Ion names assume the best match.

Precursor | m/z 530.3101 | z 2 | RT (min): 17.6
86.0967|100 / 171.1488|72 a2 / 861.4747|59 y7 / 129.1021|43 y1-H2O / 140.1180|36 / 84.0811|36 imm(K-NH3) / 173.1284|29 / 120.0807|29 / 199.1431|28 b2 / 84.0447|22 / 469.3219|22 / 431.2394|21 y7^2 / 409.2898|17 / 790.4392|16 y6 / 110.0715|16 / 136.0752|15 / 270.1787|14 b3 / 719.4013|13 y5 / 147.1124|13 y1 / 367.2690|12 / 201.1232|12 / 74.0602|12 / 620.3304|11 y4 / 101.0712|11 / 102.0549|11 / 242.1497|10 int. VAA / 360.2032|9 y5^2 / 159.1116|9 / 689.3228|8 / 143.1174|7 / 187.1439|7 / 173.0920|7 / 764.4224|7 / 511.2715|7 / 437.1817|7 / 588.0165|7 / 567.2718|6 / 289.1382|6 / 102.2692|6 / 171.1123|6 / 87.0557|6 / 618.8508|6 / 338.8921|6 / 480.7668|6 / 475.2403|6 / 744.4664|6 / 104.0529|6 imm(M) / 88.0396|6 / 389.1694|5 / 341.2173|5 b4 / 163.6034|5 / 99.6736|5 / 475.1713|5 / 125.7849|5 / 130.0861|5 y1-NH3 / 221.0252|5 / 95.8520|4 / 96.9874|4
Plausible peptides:
1. VVAAVMWRK - 0.99
Modified residues: none | Formula: C49H82N14O10S | Monoisotopic mass: 1058.6059 Da | Matched intensity: 41% | Backbone bonds with an ion: 5 of 8 | Neutral mass: 1058.606 Da | Order not shown by the fragments: M6-R8

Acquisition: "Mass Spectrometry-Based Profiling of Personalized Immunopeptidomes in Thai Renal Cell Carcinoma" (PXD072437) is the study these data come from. Sample origin: Homo sapiens. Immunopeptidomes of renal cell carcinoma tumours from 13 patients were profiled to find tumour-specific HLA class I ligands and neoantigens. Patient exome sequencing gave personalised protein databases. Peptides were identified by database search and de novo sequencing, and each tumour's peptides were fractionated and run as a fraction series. The sample: material: kidney tumour tissue; clinical group: renal cell carcinoma; extract: HLA class I immunopeptides (W6/32 immunoprecipitation); fraction: 2. These are peptides measured without any protease digest. Acquired on Q Exactive HF.